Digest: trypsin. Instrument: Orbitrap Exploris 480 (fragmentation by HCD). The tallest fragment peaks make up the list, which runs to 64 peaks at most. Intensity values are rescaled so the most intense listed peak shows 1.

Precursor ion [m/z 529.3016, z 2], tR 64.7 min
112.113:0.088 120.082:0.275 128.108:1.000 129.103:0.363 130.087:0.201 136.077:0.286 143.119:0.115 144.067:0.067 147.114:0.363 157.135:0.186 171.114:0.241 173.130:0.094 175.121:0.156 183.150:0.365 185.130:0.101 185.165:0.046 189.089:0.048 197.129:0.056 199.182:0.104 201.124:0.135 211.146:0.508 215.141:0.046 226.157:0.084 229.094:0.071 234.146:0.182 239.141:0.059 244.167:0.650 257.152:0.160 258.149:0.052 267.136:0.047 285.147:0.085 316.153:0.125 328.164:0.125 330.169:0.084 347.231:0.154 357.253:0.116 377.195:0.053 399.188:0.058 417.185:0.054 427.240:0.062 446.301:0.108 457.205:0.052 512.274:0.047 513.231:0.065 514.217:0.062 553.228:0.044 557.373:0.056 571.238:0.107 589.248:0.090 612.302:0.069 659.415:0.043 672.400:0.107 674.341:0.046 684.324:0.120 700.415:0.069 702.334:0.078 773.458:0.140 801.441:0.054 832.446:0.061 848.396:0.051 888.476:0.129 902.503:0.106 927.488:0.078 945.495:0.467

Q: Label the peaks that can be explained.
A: {"a1": 128.108, "y1-H2O": 129.103, "y1-NH3": 130.087, "y1": 147.114, "y4-NH3^2+": 215.141, "y2": 234.146, "a2": 257.152, "b2-H2O": 267.136, "b2": 285.147, "internal NNV": 328.164, "y3": 347.231, "b3": 399.188, "y4": 446.301, "internal ENNV": 457.205, "b4": 513.231, "b5": 612.302, "y6": 659.415, "y7": 773.458, "y8": 902.503}

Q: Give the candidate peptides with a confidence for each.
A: (+42.01)-LENNVVLSK - fairly high